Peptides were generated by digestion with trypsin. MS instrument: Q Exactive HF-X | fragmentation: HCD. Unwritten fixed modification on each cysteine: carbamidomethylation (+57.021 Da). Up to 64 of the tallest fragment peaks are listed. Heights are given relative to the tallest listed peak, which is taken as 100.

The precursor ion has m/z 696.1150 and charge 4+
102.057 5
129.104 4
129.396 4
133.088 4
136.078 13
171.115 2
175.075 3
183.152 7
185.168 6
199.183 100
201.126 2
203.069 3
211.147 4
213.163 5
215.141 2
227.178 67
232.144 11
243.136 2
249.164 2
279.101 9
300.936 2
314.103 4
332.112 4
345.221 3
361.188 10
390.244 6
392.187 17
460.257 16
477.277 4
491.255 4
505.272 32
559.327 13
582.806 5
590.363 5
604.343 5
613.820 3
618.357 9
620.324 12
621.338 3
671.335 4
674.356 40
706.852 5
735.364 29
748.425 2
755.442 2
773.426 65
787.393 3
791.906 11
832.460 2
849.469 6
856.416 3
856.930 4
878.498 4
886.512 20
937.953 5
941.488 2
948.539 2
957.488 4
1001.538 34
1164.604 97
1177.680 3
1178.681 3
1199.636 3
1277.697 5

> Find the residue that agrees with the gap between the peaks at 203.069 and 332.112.
Measured gap 129.043 versus residue mass 129.043: a match to glutamate (E).

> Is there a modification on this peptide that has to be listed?
No reportable modification.

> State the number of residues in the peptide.
25 residues in total.

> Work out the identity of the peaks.
mz,ion
735.364,y13^2
136.078,immonium Y
620.324,y5
791.906,y14^2
849.469,y7
706.852,y12^2
102.057,immonium E
314.103,b3-18
671.335,y11^2
332.112,b3
1199.636,b11
613.820,y10^2
203.069,b2
787.393,b7
175.075,a2
941.488,y17^2
948.539,y8
748.425,y6

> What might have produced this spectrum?
DSEIDKVLGLELGADDYVTKPFSNR (99%)
Probable second peptide in the scan: IIYDIVDVVEGR, charge 2, m/z 695.90; its peaks: b2 227.178, y2 232.144, y3 361.188, b3 390.244, y4 460.257, b4 505.272, y5 559.327, b5 618.357, y6 674.356, y7 773.426, b7 832.460, y8 886.512, y9 1001.538, y10 1164.604, y11 1277.697